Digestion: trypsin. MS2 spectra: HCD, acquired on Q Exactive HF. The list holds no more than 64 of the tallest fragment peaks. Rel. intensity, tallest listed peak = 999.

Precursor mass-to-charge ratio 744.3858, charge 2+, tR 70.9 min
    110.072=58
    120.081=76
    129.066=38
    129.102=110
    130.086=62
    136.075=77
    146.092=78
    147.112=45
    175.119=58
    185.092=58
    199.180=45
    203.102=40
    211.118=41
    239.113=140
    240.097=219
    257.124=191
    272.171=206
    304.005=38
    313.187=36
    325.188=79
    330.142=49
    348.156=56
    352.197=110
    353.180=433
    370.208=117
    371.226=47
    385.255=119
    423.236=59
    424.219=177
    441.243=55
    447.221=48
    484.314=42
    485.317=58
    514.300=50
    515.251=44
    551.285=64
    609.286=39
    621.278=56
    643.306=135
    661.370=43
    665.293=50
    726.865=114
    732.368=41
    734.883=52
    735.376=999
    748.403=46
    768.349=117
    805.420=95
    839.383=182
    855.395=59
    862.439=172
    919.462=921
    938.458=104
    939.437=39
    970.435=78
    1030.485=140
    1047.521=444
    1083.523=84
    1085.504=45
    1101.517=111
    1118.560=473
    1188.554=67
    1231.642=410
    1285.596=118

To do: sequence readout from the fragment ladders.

A precursor at m/z 744.3858 with charge 2+ means a neutral mass of 1486.757 Da.

Reading from the C-terminal end, the y series starts at water plus a proton (19.018):
y1 175.119: +156.101 = R
y2 272.171: +97.052 = P
y3 385.255: +113.084 = L/I
y4 514.300: +129.045 = E
y5 661.370: +147.070 = F
y6 748.403: +87.033 = S
y7 805.420: +57.017 = G
y8 862.439: +57.019 = G
y9 919.462: +57.023 = G
y10 1047.521: +128.059 = Q
y11 1118.560: +71.039 = A
y12 1231.642: +113.082 = L/I
Final y -> MH+: 256.12 = possibly Q + Q

Reading from the N-terminal end, the b series starts at a proton (1.007):
b2 257.124: +256.117 = possibly Q + Q
b3 370.208: +113.084 = L/I
b4 441.243: +71.035 = A

These steps get as far as <gap 256.117>LAQGGGSFELPR, leaving the gaps open. Mass does not tell L from I, so L stands for either.

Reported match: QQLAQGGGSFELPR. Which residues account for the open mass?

256.117: QQ, 256.117 by calculation
Calculated mass 1486.753 Da; observed 1486.757 Da.

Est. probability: 99%
Labelled peaks: parent-H2O 2+ at 735.376, y9 at 919.462, y11 at 1118.560, y10 at 1047.521, b3-NH3 at 353.180, y12 at 1231.642, b2-NH3 at 240.097, y2 at 272.171, b2 at 257.124, b4-NH3 at 424.219, y8 at 862.439, b2-H2O at 239.113, y10-NH3 at 1030.485, y3 at 385.255, b3 at 370.208, b3-H2O at 352.197, y7 at 805.420, imm F at 120.081, b4-H2O at 423.236, y1 at 175.119, b4 at 441.243, y4 at 514.300, y6 at 748.403, b11-H2O at 1085.504, y5 at 661.370, internal QLA at 313.187